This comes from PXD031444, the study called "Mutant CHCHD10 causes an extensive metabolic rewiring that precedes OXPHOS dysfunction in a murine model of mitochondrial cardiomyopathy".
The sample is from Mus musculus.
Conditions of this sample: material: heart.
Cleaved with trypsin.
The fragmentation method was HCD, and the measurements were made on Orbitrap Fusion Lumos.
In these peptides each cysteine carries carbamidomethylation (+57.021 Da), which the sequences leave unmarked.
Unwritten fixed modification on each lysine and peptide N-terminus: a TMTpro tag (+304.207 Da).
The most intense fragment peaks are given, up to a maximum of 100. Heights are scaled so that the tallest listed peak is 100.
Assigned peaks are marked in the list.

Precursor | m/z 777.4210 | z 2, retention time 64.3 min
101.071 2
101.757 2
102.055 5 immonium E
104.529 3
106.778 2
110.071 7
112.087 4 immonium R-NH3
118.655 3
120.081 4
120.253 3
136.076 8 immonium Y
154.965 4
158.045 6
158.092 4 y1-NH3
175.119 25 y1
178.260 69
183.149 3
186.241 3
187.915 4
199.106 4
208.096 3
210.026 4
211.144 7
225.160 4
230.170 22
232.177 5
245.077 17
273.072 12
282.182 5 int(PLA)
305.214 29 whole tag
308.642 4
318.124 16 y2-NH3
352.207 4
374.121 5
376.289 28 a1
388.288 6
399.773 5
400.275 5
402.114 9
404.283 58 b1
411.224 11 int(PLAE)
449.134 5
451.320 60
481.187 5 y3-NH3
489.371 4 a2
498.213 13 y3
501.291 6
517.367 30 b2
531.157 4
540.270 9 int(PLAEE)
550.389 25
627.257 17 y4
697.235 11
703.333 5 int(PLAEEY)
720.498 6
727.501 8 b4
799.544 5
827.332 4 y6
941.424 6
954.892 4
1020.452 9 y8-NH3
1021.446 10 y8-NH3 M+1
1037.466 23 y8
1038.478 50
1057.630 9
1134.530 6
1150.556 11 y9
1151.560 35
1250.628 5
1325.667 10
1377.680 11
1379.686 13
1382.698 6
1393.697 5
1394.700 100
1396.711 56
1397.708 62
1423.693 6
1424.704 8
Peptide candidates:
#1 VLPLAEEYCR | 0.99
Chemical formula: C63[13C]7H113N15[15N]2O20S
Matched intensity: 32%
Cleavages seen: 6 of 9
Organism: Mus musculus
Neutral mass: 1552.827 Da
Order not shown by the fragments: P3-L4, A5-E6, Y8-C9